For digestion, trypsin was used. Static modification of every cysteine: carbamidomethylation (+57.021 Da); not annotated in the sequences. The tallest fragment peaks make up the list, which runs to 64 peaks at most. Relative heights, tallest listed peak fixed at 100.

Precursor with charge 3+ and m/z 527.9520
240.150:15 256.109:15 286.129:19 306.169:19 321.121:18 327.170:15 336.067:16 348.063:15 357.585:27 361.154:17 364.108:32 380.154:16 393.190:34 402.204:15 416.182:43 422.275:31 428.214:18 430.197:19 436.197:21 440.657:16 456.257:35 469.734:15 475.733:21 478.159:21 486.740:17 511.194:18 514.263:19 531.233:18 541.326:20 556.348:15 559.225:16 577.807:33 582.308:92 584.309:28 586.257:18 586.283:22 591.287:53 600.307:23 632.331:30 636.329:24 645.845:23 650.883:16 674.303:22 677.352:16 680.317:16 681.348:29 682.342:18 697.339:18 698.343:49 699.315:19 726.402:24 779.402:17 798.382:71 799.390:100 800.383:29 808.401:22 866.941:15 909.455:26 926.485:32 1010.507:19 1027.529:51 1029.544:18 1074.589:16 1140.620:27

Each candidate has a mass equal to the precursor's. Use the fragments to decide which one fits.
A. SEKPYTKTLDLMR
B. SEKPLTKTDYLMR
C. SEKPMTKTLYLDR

It is B, SEKPLTKTDYLMR. Totals of matched b and y ions: 2 for A, 7 for B and 1 for C.

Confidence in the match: very high, 99%
Peak assignments:
327.170  b3-H2O
514.263  y8++
582.308  y4
680.317  y5-NH3
697.339  y5
798.382  y6
909.455  y7-NH3
926.485  y7
1010.507  y8-NH3
1027.529  y8
1140.620  y9